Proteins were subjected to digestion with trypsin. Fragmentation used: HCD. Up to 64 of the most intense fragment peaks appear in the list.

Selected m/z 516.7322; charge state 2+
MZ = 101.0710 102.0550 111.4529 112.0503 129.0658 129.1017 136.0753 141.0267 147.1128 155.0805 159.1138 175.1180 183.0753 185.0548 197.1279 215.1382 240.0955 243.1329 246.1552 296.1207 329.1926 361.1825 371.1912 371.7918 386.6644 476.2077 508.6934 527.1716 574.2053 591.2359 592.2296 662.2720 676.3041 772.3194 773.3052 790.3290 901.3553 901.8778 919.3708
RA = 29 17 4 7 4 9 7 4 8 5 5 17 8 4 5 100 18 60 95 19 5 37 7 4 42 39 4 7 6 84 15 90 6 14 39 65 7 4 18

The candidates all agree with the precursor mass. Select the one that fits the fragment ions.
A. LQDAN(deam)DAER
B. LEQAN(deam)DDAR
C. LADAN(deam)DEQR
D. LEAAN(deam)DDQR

Select B (LEQAN(deam)DDAR). b and y ion matches: 2 for A, 11 for B, 4 for C and 4 for D.

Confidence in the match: 99%
Fragment assignments:
m/z 215.1382: a2+
m/z 246.1552: y2+
m/z 662.2720: y6+
m/z 591.2359: y5+
m/z 790.3290: y7+
m/z 243.1329: b2+
m/z 386.6644: y7-H2O++
m/z 773.3052: y7-NH3+
m/z 476.2077: y4+
m/z 361.1825: y3+
m/z 101.0710: immonium Q
m/z 296.1207: y5++
m/z 919.3708: y8+
m/z 102.0550: immonium E
m/z 175.1180: y1+
m/z 772.3194: y7-H2O+
m/z 371.1912: b3+
m/z 901.3553: y8-H2O+
m/z 574.2053: y5-NH3+